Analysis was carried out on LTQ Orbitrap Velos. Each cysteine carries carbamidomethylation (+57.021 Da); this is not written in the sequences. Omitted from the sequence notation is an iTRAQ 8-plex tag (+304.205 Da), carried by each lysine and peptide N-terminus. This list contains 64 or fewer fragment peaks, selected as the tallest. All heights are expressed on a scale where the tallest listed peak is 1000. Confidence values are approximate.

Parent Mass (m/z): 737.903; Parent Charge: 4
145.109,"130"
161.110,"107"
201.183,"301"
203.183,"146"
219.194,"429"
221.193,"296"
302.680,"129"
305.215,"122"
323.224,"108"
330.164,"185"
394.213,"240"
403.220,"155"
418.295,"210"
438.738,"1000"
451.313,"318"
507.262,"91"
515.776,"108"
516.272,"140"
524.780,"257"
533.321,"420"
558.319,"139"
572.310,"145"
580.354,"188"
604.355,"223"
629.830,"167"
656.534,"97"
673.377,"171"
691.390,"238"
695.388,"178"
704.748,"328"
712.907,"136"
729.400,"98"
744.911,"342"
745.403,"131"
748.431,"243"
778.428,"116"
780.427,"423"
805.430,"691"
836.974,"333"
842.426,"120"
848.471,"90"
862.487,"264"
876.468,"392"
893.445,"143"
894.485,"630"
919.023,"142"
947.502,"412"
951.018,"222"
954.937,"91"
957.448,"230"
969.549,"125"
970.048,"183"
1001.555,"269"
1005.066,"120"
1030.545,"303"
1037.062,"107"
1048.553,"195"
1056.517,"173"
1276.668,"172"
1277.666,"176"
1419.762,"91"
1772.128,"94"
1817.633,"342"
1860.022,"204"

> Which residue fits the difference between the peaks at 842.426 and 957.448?
The distance between the peaks is 115.022, which fits the residue mass of aspartate (D), 115.027.

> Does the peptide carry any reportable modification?
Yes. Mods: oxidation on M16.

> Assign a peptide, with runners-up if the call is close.
* LDASNAATLDIAKVDM[Oxidation]DEK, probability 99%

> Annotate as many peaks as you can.
y1 = 451.313 | y2 = 580.354 | y3 = 695.388 | y4 = 842.426 | y5 = 957.448 | y6 = 1056.517 | y7^2 = 744.911 | y8^2 = 780.427 | y9^2 = 836.974 | y9^3 = 558.319 | y10^2 = 894.485 | y11^2 = 951.018 | y12^2 = 1001.555 | y13^2 = 1037.062 | b1 = 418.295 | b2 = 533.321 | b3 = 604.355 | b4 = 691.390 | b5 = 805.430 | b6 = 876.468 | b7 = 947.502 | b8 = 1048.553 | b10 = 1276.668 | y4-CH4SO = 778.428 | y5-CH4SO = 893.445 | y7-CH4SO^2 = 712.907 | y8-CH4SO^2 = 748.431 | y10-CH4SO^2 = 862.487 | y11-CH4SO^2 = 919.023 | y12-CH4SO^2 = 969.549 | y13-CH4SO^2 = 1005.066 | b4-H2O = 673.377 | b8-H2O = 1030.545 | a6 = 848.471 | int TLD = 330.164 | intact tag = 305.215 | y7^2 iso1 = 745.403 | y12-CH4SO^2 iso1 = 970.048 | b10 iso1 = 1277.666